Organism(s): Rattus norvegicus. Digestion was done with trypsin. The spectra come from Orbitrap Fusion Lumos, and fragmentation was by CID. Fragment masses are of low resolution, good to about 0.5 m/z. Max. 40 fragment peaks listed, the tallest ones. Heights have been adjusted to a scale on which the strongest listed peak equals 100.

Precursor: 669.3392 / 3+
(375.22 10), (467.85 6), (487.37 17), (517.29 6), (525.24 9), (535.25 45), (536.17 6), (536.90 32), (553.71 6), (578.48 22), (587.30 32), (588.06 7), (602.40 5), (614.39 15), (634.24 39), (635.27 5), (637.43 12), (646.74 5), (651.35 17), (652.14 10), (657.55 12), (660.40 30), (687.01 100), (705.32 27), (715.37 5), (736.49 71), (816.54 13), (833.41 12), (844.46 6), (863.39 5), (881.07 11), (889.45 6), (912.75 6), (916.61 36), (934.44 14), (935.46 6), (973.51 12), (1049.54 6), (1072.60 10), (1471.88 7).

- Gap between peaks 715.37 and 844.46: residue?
  The interval measures 129.09 and matches glutamate (E), residue mass 129.04.

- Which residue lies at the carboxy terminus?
  Arginine, symbol R.

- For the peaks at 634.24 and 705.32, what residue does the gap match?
  The step is 71.08; alanine (A) has residue mass 71.04 and matches it.

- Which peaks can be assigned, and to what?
  375.22 → y3 +EAR
535.25 → y4 +C[+57.0215]
634.24 → y5 +V
705.32 → y6 +A
833.41 → y7 +Q
934.44 → y8 +T
467.85 → y8²⁺
646.74 → y11²⁺ +EEV
614.39 → b4
715.37 → b5 +T
844.46 → b6 +E
973.51 → b7 +E
1072.60 → b8 +V
536.90 → b8²⁺
587.30 → b9²⁺ +T
651.35 → b10²⁺ +Q
687.01 → b11²⁺ +A
1471.88 → b12 +V
736.49 → b12²⁺
816.54 → b13²⁺ +C[+57.0215]
881.07 → b14²⁺ +E
916.61 → b15²⁺ +A
637.43 → y11-H2O²⁺
578.48 → b9-H2O²⁺
487.37 → a3 or b7²⁺
536.17 → y4 13C
635.27 → y5 13C
935.46 → y8 13C

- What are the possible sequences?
  [+229.1629]-DVAVTEEVTQAVC[+57.0215]EAR
Certainty: firm, 99%

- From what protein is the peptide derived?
  Filamin binding LIM protein 1 (Fblim1, A0ABK0LP70), residues 199 to 214.

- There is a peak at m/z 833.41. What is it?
  Assignment for m/z 833.41: y7, i.e. the last 7 residues (QAVCEAR), charge 1+.